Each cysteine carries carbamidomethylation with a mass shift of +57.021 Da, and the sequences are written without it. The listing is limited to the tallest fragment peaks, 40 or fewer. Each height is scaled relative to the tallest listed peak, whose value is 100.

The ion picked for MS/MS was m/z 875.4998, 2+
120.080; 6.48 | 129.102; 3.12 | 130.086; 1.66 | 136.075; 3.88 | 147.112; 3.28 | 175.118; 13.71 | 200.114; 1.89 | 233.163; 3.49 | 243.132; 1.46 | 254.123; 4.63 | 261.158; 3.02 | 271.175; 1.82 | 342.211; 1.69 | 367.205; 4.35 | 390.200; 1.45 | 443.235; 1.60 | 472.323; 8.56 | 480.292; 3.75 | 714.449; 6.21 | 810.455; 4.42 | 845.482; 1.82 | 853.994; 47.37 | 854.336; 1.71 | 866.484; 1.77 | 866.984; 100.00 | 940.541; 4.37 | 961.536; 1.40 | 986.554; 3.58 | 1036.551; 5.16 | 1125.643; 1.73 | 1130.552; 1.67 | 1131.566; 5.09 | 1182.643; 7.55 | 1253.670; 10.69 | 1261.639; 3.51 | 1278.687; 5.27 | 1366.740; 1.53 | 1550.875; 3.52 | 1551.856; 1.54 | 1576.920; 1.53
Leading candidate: [+43.0058]-RALIAGGGAPEIELALR
Est. probability: 0.99
Lower-ranked matches: none
Theoretical neutral mass: 1748.9897 Da
Backbone bonds with an ion: 7 of 16
Species: Homo sapiens
Residues the ladder does not order: A2-I4, G6-A9, P10-E11, I12-E13, L14-L16
Fragment matches:
precursor-NH3++	866.984
y1	175.118
y13	1253.670
y4	472.323
y12	1182.643
y6	714.449
b13	1278.687
b11	1036.551
b2-NH3	254.123
b9	810.455
y8	940.541
b3-NH3	367.205
b4-NH3	480.292
y16	1550.875
b13-NH3	1261.639
b1	200.114
y2-NH3	271.175
y3-NH3	342.211
int. EI	243.132

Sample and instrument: Taxonomy: Homo sapiens. Conditions of this sample: run type: fraction series; strain: HEK293; material: cells; dose: 1 mg peptide; fraction: 02. Proteolytic enzyme: trypsin. Fragmentation = HCD.